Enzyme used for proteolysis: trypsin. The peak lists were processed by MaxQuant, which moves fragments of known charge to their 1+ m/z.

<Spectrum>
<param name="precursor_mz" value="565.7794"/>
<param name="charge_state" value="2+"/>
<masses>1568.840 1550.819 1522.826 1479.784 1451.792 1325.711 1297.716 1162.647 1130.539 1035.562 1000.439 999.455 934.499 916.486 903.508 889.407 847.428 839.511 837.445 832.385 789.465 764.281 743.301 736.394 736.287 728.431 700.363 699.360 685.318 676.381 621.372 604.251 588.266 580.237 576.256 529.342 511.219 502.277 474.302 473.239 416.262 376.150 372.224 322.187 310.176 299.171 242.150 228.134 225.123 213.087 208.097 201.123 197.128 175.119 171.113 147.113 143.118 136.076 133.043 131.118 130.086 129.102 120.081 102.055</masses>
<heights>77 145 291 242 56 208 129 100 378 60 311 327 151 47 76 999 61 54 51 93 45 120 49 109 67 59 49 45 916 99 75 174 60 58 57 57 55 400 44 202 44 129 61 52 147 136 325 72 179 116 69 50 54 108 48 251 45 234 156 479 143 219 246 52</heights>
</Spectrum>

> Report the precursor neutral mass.
The value is 1129.544 Da, the product of (m/z − 1.00728) and 2.

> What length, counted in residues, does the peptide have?
It has 9 residues.

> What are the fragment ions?
120.081 immonium F, 129.102 y(1)-18, 130.086 y(1)-17, 136.076 immonium Y, 147.113 y(1), 213.087 int(PD), 225.123 b(2)-17, 242.150 b(2), 299.171 b(3), 310.176 y(2), 376.150 int(PDY), 473.239 y(3), 588.266 y(4), 685.318 y(5), 832.385 y(6), 889.407 y(7), 999.455 y(8)-18, 1000.439 y(8)-17

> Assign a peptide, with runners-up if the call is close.
LQGFPDYYK, 99%

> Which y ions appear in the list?
y1, y2, y3, y4, y5, y6 and y7.